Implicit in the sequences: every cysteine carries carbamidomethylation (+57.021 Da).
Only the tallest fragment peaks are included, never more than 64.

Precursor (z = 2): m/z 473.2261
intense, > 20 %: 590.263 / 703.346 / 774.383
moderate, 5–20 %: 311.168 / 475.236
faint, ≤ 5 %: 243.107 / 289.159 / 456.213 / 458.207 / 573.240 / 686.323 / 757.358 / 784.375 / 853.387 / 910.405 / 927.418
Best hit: GNAIDWNR - secure, 99%
Modified residues: none; Explained intensity: 92%; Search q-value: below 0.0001; Species: Periconia digitata; Observed mass: 944.438 Da; Residues whose order the peaks leave open: G1-N2, N7-R8
Peak annotations:
243.107 b3
289.159 y2
458.207 y3-NH3
475.236 y3
573.240 y4-NH3
590.263 y4
686.323 y5-NH3
703.346 y5
757.358 y6-NH3
774.383 y6

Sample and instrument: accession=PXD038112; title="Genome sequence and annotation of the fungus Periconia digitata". Source species: Periconia digitata. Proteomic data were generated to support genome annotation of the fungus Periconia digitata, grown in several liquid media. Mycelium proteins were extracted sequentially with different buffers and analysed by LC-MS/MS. The sample: strain: Y3 (CNCM I-4278); material: mycelium. The peptides result from digestion with trypsin. Tandem mass spectra were obtained on timsTOF Pro.